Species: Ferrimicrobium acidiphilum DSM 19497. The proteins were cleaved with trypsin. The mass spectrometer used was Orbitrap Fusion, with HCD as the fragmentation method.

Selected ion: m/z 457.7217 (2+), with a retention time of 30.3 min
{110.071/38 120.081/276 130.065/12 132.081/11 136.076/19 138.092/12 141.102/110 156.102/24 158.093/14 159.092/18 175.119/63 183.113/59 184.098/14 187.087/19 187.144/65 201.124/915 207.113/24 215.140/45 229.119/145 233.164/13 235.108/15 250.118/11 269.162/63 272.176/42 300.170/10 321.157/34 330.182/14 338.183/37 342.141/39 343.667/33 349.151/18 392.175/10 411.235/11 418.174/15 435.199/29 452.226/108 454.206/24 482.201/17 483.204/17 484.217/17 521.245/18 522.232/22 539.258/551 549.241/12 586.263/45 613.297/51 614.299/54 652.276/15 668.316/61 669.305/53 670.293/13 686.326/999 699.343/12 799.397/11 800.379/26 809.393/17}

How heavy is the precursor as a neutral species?
That works out to 913.429 Da: (m/z − 1.00728) × 2.

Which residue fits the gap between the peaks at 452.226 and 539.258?
The residue mass of serine (S) is 87.032, which matches the gap of 87.032.

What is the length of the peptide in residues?
It has 7 residues.

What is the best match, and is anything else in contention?
DLFSNYR 99%

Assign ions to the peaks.
imm. F at 120.081; imm. Y at 136.076; y1-NH3 at 158.093; y1 at 175.119; a2 at 201.124; int FS-CO at 207.113; b2 at 229.119; int FS at 235.108; y2-NH3 at 321.157; y2 at 338.183; y5(2+) at 343.667; int FSN at 349.151; y3-NH3 at 435.199; y3 at 452.226; y4-H2O at 521.245; y4-NH3 at 522.232; y4 at 539.258; y5-H2O at 668.316; y5-NH3 at 669.305; y5 at 686.326

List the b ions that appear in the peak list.
b2.

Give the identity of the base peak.
The m/z 686.326 peak is y5, meaning the last 5 residues (FSNYR), charge 1+.

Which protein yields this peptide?
AAA ATPase forming ring-shaped complexes (mpa, A0A0D8FXC0), residues 251 to 257.

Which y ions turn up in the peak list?
y1, y2, y3, y4 and y5.